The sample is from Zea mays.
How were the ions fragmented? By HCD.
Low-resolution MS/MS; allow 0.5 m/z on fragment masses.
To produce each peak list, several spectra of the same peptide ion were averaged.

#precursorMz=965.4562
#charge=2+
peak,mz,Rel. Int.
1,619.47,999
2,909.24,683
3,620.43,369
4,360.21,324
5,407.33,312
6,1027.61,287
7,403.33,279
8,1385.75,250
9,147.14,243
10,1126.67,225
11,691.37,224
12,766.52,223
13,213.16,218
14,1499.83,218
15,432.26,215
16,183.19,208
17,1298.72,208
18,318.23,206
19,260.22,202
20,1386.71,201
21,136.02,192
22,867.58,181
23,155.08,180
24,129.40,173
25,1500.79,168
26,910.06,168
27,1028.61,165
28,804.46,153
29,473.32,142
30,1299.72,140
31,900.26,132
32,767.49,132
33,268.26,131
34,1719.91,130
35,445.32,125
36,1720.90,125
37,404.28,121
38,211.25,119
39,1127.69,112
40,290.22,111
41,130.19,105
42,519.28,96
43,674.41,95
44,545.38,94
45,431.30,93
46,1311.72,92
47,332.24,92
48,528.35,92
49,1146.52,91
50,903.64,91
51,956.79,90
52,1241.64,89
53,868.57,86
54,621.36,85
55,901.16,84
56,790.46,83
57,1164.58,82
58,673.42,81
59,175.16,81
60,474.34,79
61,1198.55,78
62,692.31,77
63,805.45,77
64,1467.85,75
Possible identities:
1. LPGYNSGDVC[Carbamidomethyl]TFPDFLK (confidence 0.99)
Mods: carbamidomethylation on C10; Share of listed intensity explained: 67%; Cleavages seen: 15 of 16; Protein: Indole-3-acetaldehyde oxidase (AO2, O23888); Residues: 206-222; Species: Zea mays
Interpreted peaks:
ion	m/z
y1	147.14
a2	183.19
b2	211.25
y2	260.22
b3	268.26
a4	403.33
y3	407.33
b4	431.30
b5-NH3	528.35
b5	545.38
y5	619.47
y5 M+1	620.43
y6	766.52
y6 M+1	767.49
b8	804.46
b8 M+1	805.45
y7	867.58
y7 M+1	868.57
b9	903.64
y16++	909.24
precursor-H2O++	956.79
y8	1027.61
y8 M+1	1028.61
y9	1126.67
y9 M+1	1127.69
b11-H2O	1146.52
b11	1164.58
y10	1241.64
y11	1298.72
y11 M+1	1299.72
b12	1311.72
y12	1385.75
y12 M+1	1386.71
y13	1499.83
y13 M+1	1500.79
y15	1719.91
y15 M+1	1720.90